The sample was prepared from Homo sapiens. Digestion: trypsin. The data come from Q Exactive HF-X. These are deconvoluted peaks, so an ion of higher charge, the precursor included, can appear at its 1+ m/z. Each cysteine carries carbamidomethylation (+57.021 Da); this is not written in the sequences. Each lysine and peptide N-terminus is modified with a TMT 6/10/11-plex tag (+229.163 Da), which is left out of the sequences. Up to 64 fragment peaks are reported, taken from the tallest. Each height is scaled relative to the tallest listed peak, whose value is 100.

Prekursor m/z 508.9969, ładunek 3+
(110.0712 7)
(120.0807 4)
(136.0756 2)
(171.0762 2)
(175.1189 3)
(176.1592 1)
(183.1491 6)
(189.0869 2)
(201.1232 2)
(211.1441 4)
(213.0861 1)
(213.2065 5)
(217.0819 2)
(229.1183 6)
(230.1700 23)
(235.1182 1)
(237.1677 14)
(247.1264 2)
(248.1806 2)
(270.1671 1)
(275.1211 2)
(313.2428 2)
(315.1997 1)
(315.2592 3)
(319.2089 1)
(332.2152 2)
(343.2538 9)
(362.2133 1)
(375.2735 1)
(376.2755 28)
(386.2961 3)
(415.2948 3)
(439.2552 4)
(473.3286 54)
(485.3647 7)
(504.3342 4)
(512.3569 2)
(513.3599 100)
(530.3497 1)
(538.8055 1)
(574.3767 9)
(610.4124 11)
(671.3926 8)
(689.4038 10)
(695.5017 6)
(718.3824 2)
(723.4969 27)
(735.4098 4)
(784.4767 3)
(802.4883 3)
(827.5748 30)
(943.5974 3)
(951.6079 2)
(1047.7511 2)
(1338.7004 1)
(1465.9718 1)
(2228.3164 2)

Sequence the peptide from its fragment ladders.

Taking the precursor at m/z 508.9969 with its charge of 3+, we get a neutral mass of 1523.969 Da.

We read the y series from the C-terminus, starting from water plus a proton (19.018):
y1 376.2755: +357.2577 = K(+229.16)
y2 473.3286: +97.0531 = P
y3 574.3767: +101.0481 = T
y4 689.4038: +115.0271 = D
y5 802.4883: +113.0845 = L/I
Subtract the last y ion from the whole peptide (MH+): 722.49 = a gap, not read here

b ions, from the N-terminus, starting at a proton (1.007):
b1 343.2538: +342.2465 = L/I with the terminal +229.16
b3 513.3599: +170.1061 = maybe A + V, or G + L/I; order not shown
b4 610.4124: +97.0525 = P
b5 723.4969: +113.0845 = L/I
b7 951.6079: +228.1110 = maybe D + L/I, or E + V, or M + P; order not shown
Interval from the last b ion to the full peptide (MH+ less H2O): 555.36 = a gap, not read here

These singly charged ions give only part of the sequence: L[gap 170.1061]PLLDTPK. L stands for leucine or isoleucine, which have the same mass.

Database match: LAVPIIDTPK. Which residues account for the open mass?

170.1061 Da is AV, whose residues add up to 170.106.
Total: 1523.969 Da calculated, 1523.969 Da from the precursor.

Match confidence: 99%
Ions assigned: [(183.1491, "int. PI-CO"), (189.0869, "int. DT-CO"), (201.1232, "int. ID-CO"), (211.1441, "int. PI"), (217.0819, "int. DT"), (229.1183, "int. ID"), (230.1700, "whole tag"), (237.1677, "y2++"), (315.2592, "a1"), (343.2538, "b1"), (376.2755, "y1"), (386.2961, "a2"), (439.2552, "int. PIID"), (473.3286, "y2"), (485.3647, "a3"), (513.3599, "b3"), (574.3767, "y3"), (610.4124, "b4"), (671.3926, "y4-H2O"), (689.4038, "y4"), (695.5017, "a5"), (723.4969, "b5"), (784.4767, "y5-H2O"), (802.4883, "y5"), (951.6079, "b7")]